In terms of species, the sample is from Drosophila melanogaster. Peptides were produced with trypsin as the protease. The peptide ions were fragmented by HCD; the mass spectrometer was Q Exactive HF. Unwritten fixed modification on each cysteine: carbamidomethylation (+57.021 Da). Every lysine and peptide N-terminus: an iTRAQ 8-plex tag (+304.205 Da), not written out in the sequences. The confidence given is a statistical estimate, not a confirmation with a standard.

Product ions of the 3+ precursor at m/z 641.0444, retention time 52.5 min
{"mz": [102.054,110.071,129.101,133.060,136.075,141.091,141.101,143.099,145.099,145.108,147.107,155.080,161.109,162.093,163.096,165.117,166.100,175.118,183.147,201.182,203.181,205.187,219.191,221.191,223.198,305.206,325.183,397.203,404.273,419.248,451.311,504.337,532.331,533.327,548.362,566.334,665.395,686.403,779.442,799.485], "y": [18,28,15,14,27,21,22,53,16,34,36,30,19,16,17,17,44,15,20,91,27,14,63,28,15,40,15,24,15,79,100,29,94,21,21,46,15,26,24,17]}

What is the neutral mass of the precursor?
1920.111 Da, i.e. (m/z − 1.00728) × 3.

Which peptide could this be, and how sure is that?
NIPGIETINVDK
Conf.: secure
Other possibilities: nothing close

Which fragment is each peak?
y1 451.311, y2 566.334, y4 779.442, b1 419.248, b2 532.331, b4 686.403, b5 799.485, a2 504.337, internal PGIE 397.203, imm. E 102.054, intact tag 305.206